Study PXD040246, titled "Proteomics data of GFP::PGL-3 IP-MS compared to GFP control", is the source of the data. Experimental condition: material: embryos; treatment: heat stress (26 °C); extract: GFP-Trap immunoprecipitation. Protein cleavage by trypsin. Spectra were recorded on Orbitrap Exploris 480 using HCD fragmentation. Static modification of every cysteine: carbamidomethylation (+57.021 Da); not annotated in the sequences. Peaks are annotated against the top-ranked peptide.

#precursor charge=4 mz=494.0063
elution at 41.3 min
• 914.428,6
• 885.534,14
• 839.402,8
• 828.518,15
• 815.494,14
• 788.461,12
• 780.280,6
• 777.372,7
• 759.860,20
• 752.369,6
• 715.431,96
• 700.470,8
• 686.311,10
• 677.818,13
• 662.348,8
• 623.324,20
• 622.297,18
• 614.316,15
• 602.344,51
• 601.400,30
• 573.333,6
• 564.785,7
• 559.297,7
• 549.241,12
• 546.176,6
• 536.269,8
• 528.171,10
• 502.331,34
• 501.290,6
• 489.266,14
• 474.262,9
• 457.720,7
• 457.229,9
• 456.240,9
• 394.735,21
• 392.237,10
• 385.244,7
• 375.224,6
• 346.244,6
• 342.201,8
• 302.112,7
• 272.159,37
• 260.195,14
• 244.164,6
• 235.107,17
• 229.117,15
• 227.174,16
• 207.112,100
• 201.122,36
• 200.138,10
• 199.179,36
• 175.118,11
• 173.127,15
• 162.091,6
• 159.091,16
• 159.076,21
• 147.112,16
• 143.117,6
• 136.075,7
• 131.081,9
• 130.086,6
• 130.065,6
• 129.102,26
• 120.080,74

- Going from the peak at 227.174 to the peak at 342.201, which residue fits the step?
  Gap: 115.027 | Match: aspartate (D) | Residue mass: 115.027

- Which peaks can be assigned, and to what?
  y1 +R at 175.12, y5 at 662.35, y6 +D at 777.37, y7 +H at 914.43, y7^2 at 457.72, y9^2 +TL at 564.79, y10^2 +D at 622.30, y12^2 +FQ at 759.86, b2 +LL at 227.17, b3 +D at 342.20, y11-NH3^2 at 677.82, a2 at 199.18, internal LDLF at 489.27, immonium F at 120.08

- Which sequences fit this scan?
  LLDLFQDTLHDHNVHR
Estimated confidence: 99%
Runners-up: none

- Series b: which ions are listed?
  b2 and b3.